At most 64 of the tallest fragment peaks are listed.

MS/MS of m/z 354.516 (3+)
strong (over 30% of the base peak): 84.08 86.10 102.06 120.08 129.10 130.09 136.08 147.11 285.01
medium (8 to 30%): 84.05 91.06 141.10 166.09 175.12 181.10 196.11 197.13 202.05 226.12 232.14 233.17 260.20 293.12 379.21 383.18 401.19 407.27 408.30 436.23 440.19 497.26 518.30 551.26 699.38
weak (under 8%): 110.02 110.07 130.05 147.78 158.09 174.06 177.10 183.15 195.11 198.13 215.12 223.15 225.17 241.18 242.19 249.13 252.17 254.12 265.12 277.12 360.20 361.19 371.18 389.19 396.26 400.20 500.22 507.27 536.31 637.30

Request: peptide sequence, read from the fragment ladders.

From precursor m/z 354.516 and charge 3+, the neutral mass comes to 1060.526 Da.

The y-ion series, read from the C-terminus, with a start of 19.018 (water plus a proton):
y1 147.11: +128.09 = K
y2 260.20: +113.09 = L/I
y3 407.27: +147.07 = F
y4 536.31: +129.04 = E
y5 699.38: +163.07 = Y
End of the y ladder to MH+: 362.15 = a gap of unknown composition

From these steps alone: <362.15>YEFLK. I and L are not distinguished.

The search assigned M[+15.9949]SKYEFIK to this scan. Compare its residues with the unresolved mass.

- M[+15.9949]SK: calculated 362.162, observed 362.15
Peptide mass: 1060.526 Da (calculated).

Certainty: high, 99%
Marked peaks: {"y1": 147.11, "y2": 260.20, "y3": 407.27, "y4": 536.31, "y5": 699.38, "y1-H2O": 129.10, "y1-NH3": 130.09, "y2-H2O": 242.19, "y4-H2O": 518.30, "int. YEF": 440.19, "Imm-E-H2O": 84.05, "Imm-K-NH3": 84.08, "Imm-L/I": 86.10, "Imm-E": 102.06, "Imm-F": 120.08, "Imm-Y": 136.08}